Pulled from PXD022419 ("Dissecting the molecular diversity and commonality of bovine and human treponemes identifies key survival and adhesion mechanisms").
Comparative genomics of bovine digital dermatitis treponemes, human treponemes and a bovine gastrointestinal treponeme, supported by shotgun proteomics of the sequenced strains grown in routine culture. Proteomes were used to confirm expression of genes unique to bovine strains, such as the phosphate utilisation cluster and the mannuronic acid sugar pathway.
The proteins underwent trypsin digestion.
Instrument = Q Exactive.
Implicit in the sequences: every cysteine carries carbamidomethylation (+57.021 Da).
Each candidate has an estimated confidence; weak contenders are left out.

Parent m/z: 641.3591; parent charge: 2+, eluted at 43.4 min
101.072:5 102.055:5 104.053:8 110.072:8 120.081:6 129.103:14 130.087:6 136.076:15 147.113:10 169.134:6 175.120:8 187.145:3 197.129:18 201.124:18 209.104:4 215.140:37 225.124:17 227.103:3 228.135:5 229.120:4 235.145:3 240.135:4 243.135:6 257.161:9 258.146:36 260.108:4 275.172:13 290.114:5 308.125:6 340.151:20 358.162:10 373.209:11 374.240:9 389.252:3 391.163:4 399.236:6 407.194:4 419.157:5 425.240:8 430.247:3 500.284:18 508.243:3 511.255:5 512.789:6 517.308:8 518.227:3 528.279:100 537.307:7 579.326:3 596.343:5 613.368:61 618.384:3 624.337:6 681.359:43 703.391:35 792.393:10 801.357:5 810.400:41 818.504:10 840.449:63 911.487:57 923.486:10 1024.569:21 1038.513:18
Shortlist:
  SGIIAHWQTLR - confident
Modified residues: none | Monoisotopic mass: 1280.6990 Da | Matched intensity: 30% | Backbone bonds with an ion: 7 of 10 | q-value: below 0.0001 | Precursor neutral mass: 1280.704 Da | Residues whose order the peaks leave open: S1-I3, T9-L10
Annotation:
101.072 5 imm Q
102.055 5 ?
104.053 8 ?
110.072 8 imm H
120.081 6 ?
129.103 14 ?
130.087 6 ?
136.076 15 ?
147.113 10 ?
169.134 6 ?
175.120 8 y1
187.145 3 ?
197.129 18 ?
201.124 18 ?
209.104 4 ?
215.140 37 ?
225.124 17 ?
227.103 3 ?
228.135 5 ?
229.120 4 ?
235.145 3 ?
240.135 4 b3-H2O
243.135 6 ?
257.161 9 ?
258.146 36 b3
260.108 4 ?
275.172 13 ?
290.114 5 ?
308.125 6 ?
340.151 20 ?
358.162 10 ?
373.209 11 ?
374.240 9 ?
389.252 3 y3
391.163 4 ?
399.236 6 ?
407.194 4 ?
419.157 5 ?
425.240 8 ?
430.247 3 ?
500.284 18 y4-NH3
508.243 3 ?
511.255 5 ?
512.789 6 y8^2
517.308 8 y4
518.227 3 ?
528.279 100 ?
537.307 7 ?
579.326 3 b6
596.343 5 ?
613.368 61 ?
618.384 3 ?
624.337 6 ?
681.359 43 ?
703.391 35 y5
792.393 10 ?
801.357 5 ?
810.400 41 ?
818.504 10 ?
840.449 63 y6
911.487 57 y7
923.486 10 ?
1024.569 21 y8
1038.513 18 ?
Probable second peptide in the scan: ELDIEGSYVQK [z=2] - 147.113 is y1 | 243.135 is b2 | 275.172 is y2 | 358.162 is b3 | 374.240 is y3 | 537.307 is y4 | 624.337 is y5 | 681.359 is y6 | 810.400 is y7 | 923.486 is y8 | 1038.513 is y9